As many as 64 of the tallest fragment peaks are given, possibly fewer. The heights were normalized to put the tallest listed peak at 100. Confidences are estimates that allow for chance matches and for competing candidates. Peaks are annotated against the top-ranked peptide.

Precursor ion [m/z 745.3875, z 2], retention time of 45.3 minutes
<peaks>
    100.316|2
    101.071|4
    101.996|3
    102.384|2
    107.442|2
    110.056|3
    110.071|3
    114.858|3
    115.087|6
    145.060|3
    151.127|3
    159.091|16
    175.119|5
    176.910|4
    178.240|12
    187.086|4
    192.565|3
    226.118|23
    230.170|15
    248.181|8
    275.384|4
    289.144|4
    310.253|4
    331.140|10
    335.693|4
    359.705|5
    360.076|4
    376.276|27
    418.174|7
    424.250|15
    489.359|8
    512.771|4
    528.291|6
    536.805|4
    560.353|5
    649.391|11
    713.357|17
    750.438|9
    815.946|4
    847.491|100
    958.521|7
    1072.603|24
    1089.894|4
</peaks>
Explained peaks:
  376.276 y1+ +K(+229.16)
  489.359 y2+ +I
  649.391 y3+ +C(+57.02)
  750.438 y4+ +T
  847.491 y5+ +P
  424.250 y5++
  1072.603 y7+ +PQ
  536.805 y7++
  145.060 b2+ +SG
  331.140 b3+ +W
  418.174 b4+ +S
  958.521 y6-NH3+
  528.291 y7-NH3++
  226.118 PQ internal
  101.071 imm(Q)
  159.091 imm(W)
  230.170 cleaved tag
Call: SGWSPQPTC(+57.02)IK(+229.16)
Estimated confidence: 99%
PTMs: carbamidomethylation on C9 and a TMT 6/10/11-plex tag on K11
Monoisotopic mass: 1488.7598 Da
Error: +0.4 ppm
Bond coverage: 8 of 10
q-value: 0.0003
From protein: Sushi domain-containing protein (CFH, A0ABI7ZF47)
Location: 497-507
Species: Felis catus
Neutral mass: 1488.760 Da
Residues the ladder does not order: S1-G2, P5-Q6

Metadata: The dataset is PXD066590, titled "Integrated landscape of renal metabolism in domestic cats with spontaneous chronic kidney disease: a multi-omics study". The sample derives from Felis catus. The sample: material: kidney medulla. Proteins were digested with trypsin. The data come from Orbitrap Fusion Lumos.